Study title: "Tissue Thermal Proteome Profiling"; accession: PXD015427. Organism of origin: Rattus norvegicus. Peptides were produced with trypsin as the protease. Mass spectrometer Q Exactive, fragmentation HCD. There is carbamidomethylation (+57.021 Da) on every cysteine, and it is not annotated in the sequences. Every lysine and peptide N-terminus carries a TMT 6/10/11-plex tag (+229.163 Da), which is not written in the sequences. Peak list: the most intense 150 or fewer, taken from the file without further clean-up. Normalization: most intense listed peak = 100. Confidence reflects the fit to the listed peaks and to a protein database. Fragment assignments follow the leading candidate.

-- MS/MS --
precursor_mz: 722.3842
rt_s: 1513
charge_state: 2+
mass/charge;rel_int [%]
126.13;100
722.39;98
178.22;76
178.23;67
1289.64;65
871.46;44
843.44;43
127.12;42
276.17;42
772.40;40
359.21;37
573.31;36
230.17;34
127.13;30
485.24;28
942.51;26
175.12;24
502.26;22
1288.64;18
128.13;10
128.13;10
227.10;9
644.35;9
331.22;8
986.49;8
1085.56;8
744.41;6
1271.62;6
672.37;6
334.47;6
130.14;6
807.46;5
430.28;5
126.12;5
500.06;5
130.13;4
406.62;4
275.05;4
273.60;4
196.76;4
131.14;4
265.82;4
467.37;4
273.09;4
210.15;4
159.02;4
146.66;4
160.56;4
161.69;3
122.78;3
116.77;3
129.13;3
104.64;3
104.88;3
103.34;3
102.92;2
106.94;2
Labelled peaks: 175.12 (y1 +R), 276.17 (y2 +T), 502.26 (y4 +PE), 672.37 (y6 +AV), 871.46 (y8 +AQ), 986.49 (y9 +D), 1085.56 (y10 +V), 359.21 (b1 +E), 573.31 (b3 +VD), 644.35 (b4 +A), 772.40 (b5 +Q), 843.44 (b6 +A), 942.51 (b7 +V), 485.24 (y4-NH3), 331.22 (a1), 430.28 (a2), 744.41 (a5), 722.39 (parent 2+), 227.10 (internal PE), 230.17 (tag ion), 126.12 (reporter), 126.13 (reporter), 127.12 (reporter), 127.13 (reporter), 128.13 (reporter), 128.13 (reporter), 129.13 (reporter), 130.13 (reporter), 130.14 (reporter), 131.14 (reporter)
Likeliest peptide: EVDAQAVPETR
Probability: 0.99
Alternatives: none
Intensity explained: 70%
Bonds covered: 9 of 10
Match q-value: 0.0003
Organism: Rattus norvegicus
Order taken from the database: P8-E9